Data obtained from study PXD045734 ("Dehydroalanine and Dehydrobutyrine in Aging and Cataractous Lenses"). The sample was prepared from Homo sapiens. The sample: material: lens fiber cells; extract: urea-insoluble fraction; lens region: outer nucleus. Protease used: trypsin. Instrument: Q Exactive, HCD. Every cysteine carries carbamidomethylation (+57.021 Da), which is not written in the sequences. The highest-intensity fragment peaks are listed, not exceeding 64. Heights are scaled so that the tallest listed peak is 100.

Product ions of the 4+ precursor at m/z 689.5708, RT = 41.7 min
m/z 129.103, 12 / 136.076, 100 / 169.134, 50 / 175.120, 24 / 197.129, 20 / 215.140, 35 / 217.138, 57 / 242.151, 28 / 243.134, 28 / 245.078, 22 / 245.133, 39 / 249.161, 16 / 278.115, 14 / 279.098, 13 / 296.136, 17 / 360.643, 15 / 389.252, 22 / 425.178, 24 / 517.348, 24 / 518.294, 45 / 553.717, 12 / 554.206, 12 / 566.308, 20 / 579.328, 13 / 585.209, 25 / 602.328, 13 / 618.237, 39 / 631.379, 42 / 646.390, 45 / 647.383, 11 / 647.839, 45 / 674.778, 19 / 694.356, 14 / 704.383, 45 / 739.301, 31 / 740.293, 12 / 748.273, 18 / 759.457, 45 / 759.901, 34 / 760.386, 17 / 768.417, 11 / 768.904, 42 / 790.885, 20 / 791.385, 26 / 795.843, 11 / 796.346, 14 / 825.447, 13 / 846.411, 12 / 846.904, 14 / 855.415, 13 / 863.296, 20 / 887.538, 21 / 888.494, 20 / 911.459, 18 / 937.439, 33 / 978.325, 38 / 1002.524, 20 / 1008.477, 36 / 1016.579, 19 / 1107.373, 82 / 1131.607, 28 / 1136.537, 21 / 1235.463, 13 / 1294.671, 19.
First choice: SAHECYDDEIQLYN[+0.9840]EQIETLRK, firm, 98%
Modifications: deamidation on N14; Chemical formula: C117H179N31O44S; Calculated monoisotopic mass: 2754.2443 Da; Share of listed intensity explained: 38%; Bonds covered: 15 of 21; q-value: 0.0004; Protein match: Filensin (BFSP1, Q12934); Location: 255-276; Protein's organism: Homo sapiens; Residues the ladder does not order: S1-H3, Q16-I17, T19-K22
Explained peaks: 129.103 -> y1-H2O; 136.076 -> Y immonium; 296.136 -> b3; 425.178 -> b4; 517.348 -> y4; 566.308 -> y9++; 585.209 -> b5; 646.390 -> y5; 647.839 -> y10++; 704.383 -> y11++; 748.273 -> b6; 759.901 -> y12-NH3++; 768.417 -> y12++; 863.296 -> b7; 887.538 -> y7; 978.325 -> b8; 1016.579 -> y8; 1107.373 -> b9; 1131.607 -> y9; 1294.671 -> y10